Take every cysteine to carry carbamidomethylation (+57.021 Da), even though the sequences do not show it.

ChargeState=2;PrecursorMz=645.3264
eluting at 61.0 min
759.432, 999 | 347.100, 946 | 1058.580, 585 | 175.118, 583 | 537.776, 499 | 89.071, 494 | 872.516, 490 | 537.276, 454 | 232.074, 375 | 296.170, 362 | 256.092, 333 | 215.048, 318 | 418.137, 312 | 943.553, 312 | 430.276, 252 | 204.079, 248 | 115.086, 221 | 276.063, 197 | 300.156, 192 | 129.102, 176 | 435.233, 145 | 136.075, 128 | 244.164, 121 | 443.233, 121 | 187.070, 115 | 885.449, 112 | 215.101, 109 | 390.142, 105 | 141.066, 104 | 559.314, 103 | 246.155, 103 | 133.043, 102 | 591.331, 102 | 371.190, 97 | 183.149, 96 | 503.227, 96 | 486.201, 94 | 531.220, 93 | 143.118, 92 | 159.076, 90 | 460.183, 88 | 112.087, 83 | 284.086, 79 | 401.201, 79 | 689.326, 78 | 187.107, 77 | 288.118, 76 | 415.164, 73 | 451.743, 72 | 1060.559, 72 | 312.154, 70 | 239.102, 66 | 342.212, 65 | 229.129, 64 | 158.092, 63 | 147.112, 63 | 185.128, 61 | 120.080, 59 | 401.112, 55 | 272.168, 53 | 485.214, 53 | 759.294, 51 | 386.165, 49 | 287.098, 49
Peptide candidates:
- ACDALISEALAR - 99%
Modified residues: only the fixed ones | Backbone bonds with an ion: 8 of 11 | Protein: PPM-type phosphatase domain-containing protein (NITMOv2_1451, A0A0K2GAA2) | Organism: Nitrospira moscoviensis
Ions assigned: y7 = 759.43, b3 = 347.10, y10 = 1058.58, y1 = 175.12, y8 = 872.52, b2 = 232.07, b4 = 418.14, y9 = 943.55, y4 = 430.28, a2 = 204.08, internal-CD = 276.06, internal-DAL = 300.16, internal-DA = 187.07, a4 = 390.14, y5 = 559.31, y2 = 246.16, Imm-C(cam) = 133.04, a5 = 503.23, b5 = 531.22, internal-DA-CO = 159.08, internal-CDAL = 460.18, Imm-R-NH3 = 112.09, internal-ISEA = 401.20, internal-SEA = 288.12, y3-NH3 = 342.21, y2-NH3 = 229.13, y1-NH3 = 158.09, internal-AL = 185.13

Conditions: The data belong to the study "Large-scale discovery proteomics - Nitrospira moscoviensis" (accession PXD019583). The origin of the sample is Nitrospira moscoviensis. Proteins were subjected to digestion with trypsin. Instrument for these spectra: Q Exactive.